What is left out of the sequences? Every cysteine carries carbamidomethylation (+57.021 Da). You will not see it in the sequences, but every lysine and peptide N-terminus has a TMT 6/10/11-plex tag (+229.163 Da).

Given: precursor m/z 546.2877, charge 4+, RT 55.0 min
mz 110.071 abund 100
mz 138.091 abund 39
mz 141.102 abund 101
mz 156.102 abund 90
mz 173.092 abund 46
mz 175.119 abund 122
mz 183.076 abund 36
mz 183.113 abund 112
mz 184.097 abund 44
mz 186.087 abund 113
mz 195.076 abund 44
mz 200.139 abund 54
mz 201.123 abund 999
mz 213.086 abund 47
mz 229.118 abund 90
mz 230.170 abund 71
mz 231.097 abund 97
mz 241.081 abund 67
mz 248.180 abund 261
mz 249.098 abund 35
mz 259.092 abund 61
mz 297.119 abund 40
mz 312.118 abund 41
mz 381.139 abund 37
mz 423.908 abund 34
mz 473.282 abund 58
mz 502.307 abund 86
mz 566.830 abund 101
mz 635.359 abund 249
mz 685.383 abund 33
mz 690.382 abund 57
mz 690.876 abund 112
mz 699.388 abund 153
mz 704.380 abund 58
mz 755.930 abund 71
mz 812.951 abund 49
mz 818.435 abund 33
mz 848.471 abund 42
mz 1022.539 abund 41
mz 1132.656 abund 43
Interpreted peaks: 110.07 imm H, 175.12 y1+, 230.17 tag ion, 473.28 y4+, 1022.54 y9-H2O+
Proposed sequence: DLEEANIQHESTLANLR
P(correct): 60%
Other contenders: another sequence or form 40%

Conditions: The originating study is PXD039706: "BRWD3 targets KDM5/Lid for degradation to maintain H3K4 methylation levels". The sample was sourced from Drosophila melanogaster. Recorded for this sample: material: embryos; time: 18-24 h after egg laying; extract: anti-HA immunoprecipitation; mixed conditions: BRWD3-HA IP and Oregon-R control IP, 3 replicates each. Digestion protease: trypsin. Instrument: Orbitrap Fusion; fragmentation: HCD.